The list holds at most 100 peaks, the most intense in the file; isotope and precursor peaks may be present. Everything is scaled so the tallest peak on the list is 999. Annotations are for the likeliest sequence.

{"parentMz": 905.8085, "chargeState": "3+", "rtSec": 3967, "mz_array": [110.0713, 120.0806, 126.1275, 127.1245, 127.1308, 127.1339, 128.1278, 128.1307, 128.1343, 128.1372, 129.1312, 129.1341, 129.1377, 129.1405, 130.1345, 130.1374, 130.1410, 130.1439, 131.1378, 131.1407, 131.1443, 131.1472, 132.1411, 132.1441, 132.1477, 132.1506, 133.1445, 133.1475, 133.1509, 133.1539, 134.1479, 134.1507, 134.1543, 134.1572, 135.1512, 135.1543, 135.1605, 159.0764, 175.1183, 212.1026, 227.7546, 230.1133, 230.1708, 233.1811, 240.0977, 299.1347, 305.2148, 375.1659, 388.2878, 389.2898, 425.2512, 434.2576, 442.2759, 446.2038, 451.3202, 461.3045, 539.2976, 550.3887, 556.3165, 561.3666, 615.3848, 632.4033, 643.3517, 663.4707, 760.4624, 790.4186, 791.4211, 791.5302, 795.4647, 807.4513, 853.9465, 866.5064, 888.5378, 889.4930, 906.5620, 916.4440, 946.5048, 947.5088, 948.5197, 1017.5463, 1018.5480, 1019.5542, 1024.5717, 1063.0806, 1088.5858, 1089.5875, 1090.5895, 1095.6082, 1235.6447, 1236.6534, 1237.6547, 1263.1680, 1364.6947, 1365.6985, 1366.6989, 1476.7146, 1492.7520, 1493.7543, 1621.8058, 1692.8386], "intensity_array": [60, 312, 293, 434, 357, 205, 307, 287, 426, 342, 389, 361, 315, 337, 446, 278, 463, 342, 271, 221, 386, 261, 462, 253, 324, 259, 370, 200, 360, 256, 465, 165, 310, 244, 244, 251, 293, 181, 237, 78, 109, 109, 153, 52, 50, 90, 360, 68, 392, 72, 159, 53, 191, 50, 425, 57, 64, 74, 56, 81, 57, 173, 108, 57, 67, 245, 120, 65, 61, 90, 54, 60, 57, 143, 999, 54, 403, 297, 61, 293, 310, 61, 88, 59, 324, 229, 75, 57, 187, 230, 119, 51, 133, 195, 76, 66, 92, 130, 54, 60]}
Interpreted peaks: 175.1183 is y1 | 442.2759 is y4 | 556.3165 is y5 | 643.3517 is y6 | 790.4186 is y7 | 889.4930 is y8 | 946.5048 is y9 | 1017.5463 is y10 | 1088.5858 is y11 | 1235.6447 is y12 | 1364.6947 is y13 | 1492.7520 is y14 | 159.0764 is b2 | 230.1133 is b3 | 1024.5717 is b7 | 1095.6082 is b8 | 425.2512 is y4-NH3 | 539.2976 is y5-NH3 | 212.1026 is b3-H2O | 299.1347 is b4-H2O | 446.2038 is b5-H2O | 561.3666 is internal-QK(tmtpro) | 632.4033 is internal-QK(tmtpro)A | 760.4624 is internal-QK(tmtpro)AQ | 795.4647 is internal-SFQK(tmtpro) | 120.0806 is F immonium | 305.2148 is tag ion | 126.1275 is reporter | 127.1245 is reporter | 127.1308 is reporter | 127.1339 is reporter | 128.1278 is reporter | 128.1307 is reporter | 128.1343 is reporter | 128.1372 is reporter | 129.1312 is reporter | 129.1341 is reporter | 129.1377 is reporter | 129.1405 is reporter | 130.1345 is reporter | 130.1374 is reporter | 130.1410 is reporter | 130.1439 is reporter | 131.1378 is reporter | 131.1407 is reporter | 131.1443 is reporter | 131.1472 is reporter | 132.1411 is reporter | 132.1441 is reporter | 132.1477 is reporter | 132.1506 is reporter | 133.1445 is reporter | 133.1475 is reporter | 133.1509 is reporter | 133.1539 is reporter | 134.1479 is reporter | 134.1507 is reporter | 134.1543 is reporter | 134.1572 is reporter | 135.1512 is reporter | 135.1543 is reporter | 135.1605 is reporter | 791.4211 is y7 isotope | 947.5088 is y9 isotope | 948.5197 is y9 2nd isotope | 1018.5480 is y10 isotope | 1019.5542 is y10 2nd isotope | 1089.5875 is y11 isotope | 1090.5895 is y11 2nd isotope | 1236.6534 is y12 isotope | 1237.6547 is y12 2nd isotope | 1365.6985 is y13 isotope | 1366.6989 is y13 2nd isotope | 1493.7543 is y14 isotope
Candidate peptides:
- TGASFQK(tmtpro)AQQEFAAGVFSNPAVR (high, 99%)
Calculated monoisotopic mass: 2714.4101 Da
Intensity explained: 84%
Bond coverage: 16 of 22
Neutral mass: 2714.404 Da

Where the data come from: The sample originates from Homo sapiens. Conditions of this sample: material: cells. Cleavage enzyme: trypsin. Fragmentation type: HCD.